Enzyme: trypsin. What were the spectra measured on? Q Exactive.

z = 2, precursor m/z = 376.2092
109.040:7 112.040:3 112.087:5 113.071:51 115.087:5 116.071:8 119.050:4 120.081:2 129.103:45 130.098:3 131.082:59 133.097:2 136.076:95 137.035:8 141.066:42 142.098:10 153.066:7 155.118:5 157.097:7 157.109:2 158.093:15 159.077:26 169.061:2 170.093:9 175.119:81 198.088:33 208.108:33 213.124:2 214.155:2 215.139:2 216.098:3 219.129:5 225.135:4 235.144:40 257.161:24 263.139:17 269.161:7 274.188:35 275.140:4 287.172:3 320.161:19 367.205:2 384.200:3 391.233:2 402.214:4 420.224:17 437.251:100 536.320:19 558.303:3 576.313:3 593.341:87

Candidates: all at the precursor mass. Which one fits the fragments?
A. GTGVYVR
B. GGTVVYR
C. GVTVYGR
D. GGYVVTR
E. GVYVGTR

(A)
b and y ion matches: 7 for A, 4 for B, 2 for C, 1 for D and 3 for E.

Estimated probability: 0.99
Matched peaks: 175.119: y1 | 274.188: y2 | 437.251: y3 | 536.320: y4 | 593.341: y5 | 159.077: b2 | 216.098: b3 | 157.109: y1-H2O | 158.093: y1-NH3 | 257.161: y2-NH3 | 420.224: y3-NH3 | 576.313: y5-NH3 | 141.066: b2-H2O | 198.088: b3-H2O | 131.082: a2 | 367.205: prec-H2O²⁺ | 129.103: internal GV-CO | 157.097: internal GV | 235.144: internal VY-CO | 263.139: internal VY | 320.161: internal GVY | 112.087: Imm-R-NH3 | 136.076: Imm-Y